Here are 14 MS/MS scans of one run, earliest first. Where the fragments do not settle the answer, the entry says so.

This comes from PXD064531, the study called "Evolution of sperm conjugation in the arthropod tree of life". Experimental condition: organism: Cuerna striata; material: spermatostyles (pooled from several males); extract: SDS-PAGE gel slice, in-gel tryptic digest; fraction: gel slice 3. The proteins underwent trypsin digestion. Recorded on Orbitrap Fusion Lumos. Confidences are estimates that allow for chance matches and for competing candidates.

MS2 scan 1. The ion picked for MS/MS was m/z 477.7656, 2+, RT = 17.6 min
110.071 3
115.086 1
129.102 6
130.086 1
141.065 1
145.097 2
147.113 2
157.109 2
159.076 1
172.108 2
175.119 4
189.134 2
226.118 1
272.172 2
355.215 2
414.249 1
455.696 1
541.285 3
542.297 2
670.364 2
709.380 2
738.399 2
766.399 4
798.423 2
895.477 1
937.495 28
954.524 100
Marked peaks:
mz,ion
954.524,precursor
766.399,b(8)
541.285,b(5)
798.423,y(8)
670.364,y(7)
189.134,y(1)
542.297,y(6)
738.399,a(8)
172.108,y(1)-NH3
709.380,b(7)
414.249,y(4)
Best match: RQQGAPAGR[Methyl] (40%); alternatively anything else (60%)
Precursor neutral mass: 953.517 Da

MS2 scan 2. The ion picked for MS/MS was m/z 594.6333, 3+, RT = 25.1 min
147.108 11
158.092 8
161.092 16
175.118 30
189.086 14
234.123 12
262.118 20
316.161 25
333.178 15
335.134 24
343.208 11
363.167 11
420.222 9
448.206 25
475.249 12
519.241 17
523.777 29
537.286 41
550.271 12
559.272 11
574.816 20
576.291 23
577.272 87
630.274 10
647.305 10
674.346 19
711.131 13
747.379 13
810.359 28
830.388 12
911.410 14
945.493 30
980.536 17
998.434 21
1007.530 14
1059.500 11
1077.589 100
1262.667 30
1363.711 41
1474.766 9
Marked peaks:
mz,ion
175.118,y(1)
830.388,y(7)
343.208,y(3)
647.305,b(12)-H2O^2+
158.092,y(1)-NH3
Best match: RVAPQQGSQC[Carbamidomethyl]QAQPAR (55%); alternatively anything else (45%)
Precursor neutral mass: 1780.878 Da

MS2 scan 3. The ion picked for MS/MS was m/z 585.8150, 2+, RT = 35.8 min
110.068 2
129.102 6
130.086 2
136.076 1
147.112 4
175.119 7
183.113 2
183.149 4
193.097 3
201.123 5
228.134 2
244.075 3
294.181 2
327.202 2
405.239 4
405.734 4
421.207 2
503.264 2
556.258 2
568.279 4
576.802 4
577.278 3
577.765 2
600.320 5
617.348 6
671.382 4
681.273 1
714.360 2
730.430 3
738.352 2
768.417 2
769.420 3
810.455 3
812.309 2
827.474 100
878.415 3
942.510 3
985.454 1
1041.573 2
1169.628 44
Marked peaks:
mz,ion
827.474,y(8)
175.119,y(1)
617.348,y(6)
201.123,a(2)
600.320,y(6)-NH3
405.734,y(8)-NH3^2+
576.802,precursor-H2O^2+
405.239,y(8)-H2O^2+
942.510,y(9)
810.455,y(8)-NH3
730.430,y(7)
1041.573,y(10)
Best match: EVDPIGTGGR[Methyl]R (85%); alternatively anything else (15%)
Modifications: methylation on R10
Chemical formula: C48H83N17O17
Precursor neutral mass: 1169.615 Da

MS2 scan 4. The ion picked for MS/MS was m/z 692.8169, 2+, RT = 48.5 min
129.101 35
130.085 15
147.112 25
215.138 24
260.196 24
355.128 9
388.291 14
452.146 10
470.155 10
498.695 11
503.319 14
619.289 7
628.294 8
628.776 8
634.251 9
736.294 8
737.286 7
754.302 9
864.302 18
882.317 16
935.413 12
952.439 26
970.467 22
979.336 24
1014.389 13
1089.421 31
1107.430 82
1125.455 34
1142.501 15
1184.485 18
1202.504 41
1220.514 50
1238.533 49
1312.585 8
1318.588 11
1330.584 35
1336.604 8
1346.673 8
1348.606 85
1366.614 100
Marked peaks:
mz,ion
1107.430,b(10)-H2O
1220.514,b(11)-H2O
1238.533,b(11)
129.101,y(1)-H2O
147.112,y(1)
979.336,b(9)-H2O
215.138,a(2)
260.196,y(2)
864.302,b(8)-H2O
882.317,b(8)
130.085,y(1)-NH3
1142.501,y(10)
388.291,y(3)
503.319,y(4)
628.294,y(11)^2+
619.289,y(11)-H2O^2+
Best match: ELGDNISDDKLK with a calcium ion in place of two protons (+37.947 Da) (unlocalised) (90%)
Precursor neutral mass: 1383.619 Da

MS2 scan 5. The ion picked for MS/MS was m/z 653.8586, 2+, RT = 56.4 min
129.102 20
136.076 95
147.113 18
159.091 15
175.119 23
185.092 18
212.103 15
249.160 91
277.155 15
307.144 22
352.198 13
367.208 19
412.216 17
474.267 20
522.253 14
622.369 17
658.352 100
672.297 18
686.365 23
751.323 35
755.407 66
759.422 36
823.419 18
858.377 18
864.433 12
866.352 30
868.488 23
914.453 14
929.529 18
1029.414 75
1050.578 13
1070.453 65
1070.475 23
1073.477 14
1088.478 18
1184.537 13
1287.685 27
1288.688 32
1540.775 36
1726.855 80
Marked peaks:
mz,ion
759.422,y(7)-CH4SO
686.365,y(6)
175.119,y(1)
929.529,y(9)-CH4SO
823.419,y(7)
622.369,y(6)-CH4SO
412.216,y(7)^2+
352.198,b(4)-H2O
Best match: QALGIHGLM[Oxidation]PPR picked at isotope +1 (45%); alternatively anything else (55%)
Precursor neutral mass: 1305.703 Da (M+1 peak)

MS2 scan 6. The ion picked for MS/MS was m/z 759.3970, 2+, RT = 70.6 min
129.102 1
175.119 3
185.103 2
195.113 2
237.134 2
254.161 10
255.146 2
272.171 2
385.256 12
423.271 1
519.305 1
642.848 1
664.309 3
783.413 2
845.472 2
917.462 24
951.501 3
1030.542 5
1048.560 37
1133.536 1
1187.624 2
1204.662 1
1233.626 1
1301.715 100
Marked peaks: none made
Best match: unknown
Precursor neutral mass: 1516.779 Da

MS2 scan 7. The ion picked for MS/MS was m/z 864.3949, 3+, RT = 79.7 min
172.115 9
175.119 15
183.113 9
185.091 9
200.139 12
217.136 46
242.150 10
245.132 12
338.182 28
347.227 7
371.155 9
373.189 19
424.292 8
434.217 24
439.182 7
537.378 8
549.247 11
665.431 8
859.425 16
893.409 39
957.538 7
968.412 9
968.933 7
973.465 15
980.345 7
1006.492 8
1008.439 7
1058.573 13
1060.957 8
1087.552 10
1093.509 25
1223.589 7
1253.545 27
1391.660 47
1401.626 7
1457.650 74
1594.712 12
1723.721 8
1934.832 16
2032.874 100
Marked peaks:
mz,ion
2032.874,y(18)
1457.650,y(13)
217.136,a(2)
893.409,y(8)
1253.545,y(11)
1093.509,y(10)
434.217,y(3)
373.189,b(3)
175.119,y(1)
245.132,b(2)
1594.712,y(14)
549.247,y(4)
242.150,int(IQ)
185.091,int(SP)
968.412,y(17)^2+
1723.721,y(15)
1006.492,y(9)
1008.439,y(18)-NH3^2+
439.182,int(PPDE)
Best match: MIQVSPPDEHGFC[Carbamidomethyl]SLGTSVDC[Carbamidomethyl]VR (99%)
Modifications: carbamidomethylation on C13 and carbamidomethylation on C21
Chemical formula: C108H171N31O37S3
Precursor neutral mass: 2590.163 Da
Cleavage: one end was not made by the enzyme

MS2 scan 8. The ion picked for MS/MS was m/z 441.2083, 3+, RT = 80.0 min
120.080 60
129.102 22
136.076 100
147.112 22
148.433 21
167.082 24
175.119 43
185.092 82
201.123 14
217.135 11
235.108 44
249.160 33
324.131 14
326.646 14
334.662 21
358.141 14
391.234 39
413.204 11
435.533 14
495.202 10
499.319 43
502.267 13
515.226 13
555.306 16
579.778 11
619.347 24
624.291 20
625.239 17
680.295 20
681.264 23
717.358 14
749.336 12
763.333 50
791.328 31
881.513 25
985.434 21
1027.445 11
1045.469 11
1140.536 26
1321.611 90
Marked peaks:
mz,ion
136.076,Y immonium
1321.611,precursor
763.333,a(6)
175.119,y(1)
249.160,a(2)
791.328,b(6)
1140.536,y(9)-H2O
681.264,y(5)-NH3
435.533,precursor-NH3^3+
579.778,y(9)^2+
1045.469,y(8)
1027.445,y(8)-H2O
Best match: YLYLAELQDR plus a calcium ion in place of two protons (+37.947 Da), site not determined (40%); alternatively anything else (60%)
Precursor neutral mass: 1320.603 Da

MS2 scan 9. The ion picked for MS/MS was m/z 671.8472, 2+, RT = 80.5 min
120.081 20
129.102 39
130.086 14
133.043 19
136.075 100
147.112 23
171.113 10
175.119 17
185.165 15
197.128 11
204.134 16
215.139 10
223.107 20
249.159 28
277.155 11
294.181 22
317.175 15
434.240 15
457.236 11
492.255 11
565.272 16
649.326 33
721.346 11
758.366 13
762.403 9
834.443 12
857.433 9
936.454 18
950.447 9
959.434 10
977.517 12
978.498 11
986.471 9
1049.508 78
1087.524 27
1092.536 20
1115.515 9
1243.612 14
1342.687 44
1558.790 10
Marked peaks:
mz,ion
1049.508,b(10)
1342.687,precursor
129.102,a(2)
1087.524,y(9)
147.112,y(1)
294.181,y(2)
120.081,F immonium
130.086,y(1)-NH3
1243.612,y(11)
758.366,y(6)
277.155,y(2)-NH3
857.433,y(7)
986.471,y(8)
Best match: VGVTEVVVEDFK plus a sodium ion in place of a proton (+21.982 Da), site not determined (90%)
Precursor neutral mass: 1341.680 Da

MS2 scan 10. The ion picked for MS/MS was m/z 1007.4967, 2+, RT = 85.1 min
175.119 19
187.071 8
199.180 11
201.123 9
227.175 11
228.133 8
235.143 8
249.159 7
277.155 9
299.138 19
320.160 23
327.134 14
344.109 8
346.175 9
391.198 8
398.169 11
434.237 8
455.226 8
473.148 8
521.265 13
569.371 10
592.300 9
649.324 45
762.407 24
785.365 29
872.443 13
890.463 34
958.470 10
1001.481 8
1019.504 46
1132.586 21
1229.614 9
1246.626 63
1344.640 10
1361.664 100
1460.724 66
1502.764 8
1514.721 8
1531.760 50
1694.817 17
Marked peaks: none made
Best match: no reliable match
Precursor neutral mass: 2012.979 Da

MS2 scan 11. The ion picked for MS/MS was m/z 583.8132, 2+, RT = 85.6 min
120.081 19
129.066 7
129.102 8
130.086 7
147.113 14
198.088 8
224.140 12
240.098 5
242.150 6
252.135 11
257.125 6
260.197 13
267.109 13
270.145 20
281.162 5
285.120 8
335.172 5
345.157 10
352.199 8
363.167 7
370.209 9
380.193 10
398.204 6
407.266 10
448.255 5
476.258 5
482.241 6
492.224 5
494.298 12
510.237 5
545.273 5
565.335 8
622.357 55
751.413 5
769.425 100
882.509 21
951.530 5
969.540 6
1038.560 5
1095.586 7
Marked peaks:
mz,ion
769.425,y(7)
622.357,y(6)
882.509,y(8)
270.145,int(S[Dehydrated]SL)
120.081,F immonium
147.113,y(1)
267.109,b(4)-H2O
260.197,y(2)
494.298,y(4)
252.135,int(S[Dehydrated]SL-H2O)
380.193,b(5)-H2O
407.266,y(3)
370.209,a(5)
129.102,y(1)-H2O
198.088,b(3)
565.335,y(5)
285.120,b(4)
363.167,int(FGAS)
129.066,b(2)
1095.586,y(11)
130.086,y(1)-NH3
398.204,b(5)
257.125,a(4)
969.540,y(9)
751.413,y(7)-H2O
1038.560,y(10)
951.530,y(9)-H2O
545.273,b(6)
Best match: AGS[Dehydrated]SLFGASFLK (50%); alternatively AGSS[Dehydrated]LFGASFLK (35%)
Precursor neutral mass: 1165.612 Da

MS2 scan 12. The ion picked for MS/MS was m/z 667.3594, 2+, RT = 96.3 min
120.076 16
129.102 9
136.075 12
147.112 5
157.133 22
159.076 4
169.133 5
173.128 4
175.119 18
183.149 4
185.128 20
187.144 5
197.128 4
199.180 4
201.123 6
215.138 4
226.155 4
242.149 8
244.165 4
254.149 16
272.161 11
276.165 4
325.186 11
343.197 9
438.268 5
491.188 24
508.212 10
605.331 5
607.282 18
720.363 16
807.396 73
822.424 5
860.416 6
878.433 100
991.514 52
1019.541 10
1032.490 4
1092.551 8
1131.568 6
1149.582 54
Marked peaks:
mz,ion
878.433,y(7)
807.396,y(6)
1149.582,y(10)
991.514,y(8)
491.188,y(3)-NH3
157.133,a(2)
185.128,b(2)
175.119,y(1)
607.282,y(4)
254.149,int(LGT-H2O)
720.363,y(5)
325.186,b(4)-H2O
272.161,int(LGT)
508.212,y(3)
343.197,b(4)
1092.551,y(9)
242.149,b(3)
201.123,int(SL)
860.416,y(7)-H2O
1131.568,y(10)-H2O
438.268,b(5)-H2O
187.144,int(TL-CO)
159.076,int(GT)
215.138,int(TL)
173.128,int(SL-CO)
197.128,int(TL-H2O)
Best match: ALGTLASLVW[Dioxidation]DR (90%)
Modifications: dioxidation on W10
Chemical formula: C59H96N16O19
Precursor neutral mass: 1332.704 Da

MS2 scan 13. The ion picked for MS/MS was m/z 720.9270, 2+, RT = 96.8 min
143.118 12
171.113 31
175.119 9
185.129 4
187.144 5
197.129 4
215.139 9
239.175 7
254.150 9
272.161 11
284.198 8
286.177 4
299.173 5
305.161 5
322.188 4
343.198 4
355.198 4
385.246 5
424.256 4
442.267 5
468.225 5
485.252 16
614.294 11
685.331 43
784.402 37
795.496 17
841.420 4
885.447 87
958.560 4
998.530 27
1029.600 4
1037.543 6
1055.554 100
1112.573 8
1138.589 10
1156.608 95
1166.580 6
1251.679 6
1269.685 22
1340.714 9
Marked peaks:
mz,ion
171.113,b(2)
795.496,y(7)
143.118,a(2)
299.173,b(3)
958.560,y(8)
1029.600,y(9)
Best match: LGQIAYPPLDLIK (70%); alternatively anything else (30%)
Precursor neutral mass: 1439.839 Da

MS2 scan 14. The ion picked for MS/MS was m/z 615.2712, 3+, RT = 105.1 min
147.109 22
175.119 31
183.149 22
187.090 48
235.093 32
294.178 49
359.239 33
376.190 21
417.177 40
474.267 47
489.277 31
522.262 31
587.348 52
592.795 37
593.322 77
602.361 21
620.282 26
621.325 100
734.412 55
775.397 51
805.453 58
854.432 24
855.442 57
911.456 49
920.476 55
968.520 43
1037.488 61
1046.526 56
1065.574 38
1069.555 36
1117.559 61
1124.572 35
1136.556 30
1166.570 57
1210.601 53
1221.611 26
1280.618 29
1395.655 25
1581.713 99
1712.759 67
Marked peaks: none made
Best match: unidentified
Precursor neutral mass: 1842.792 Da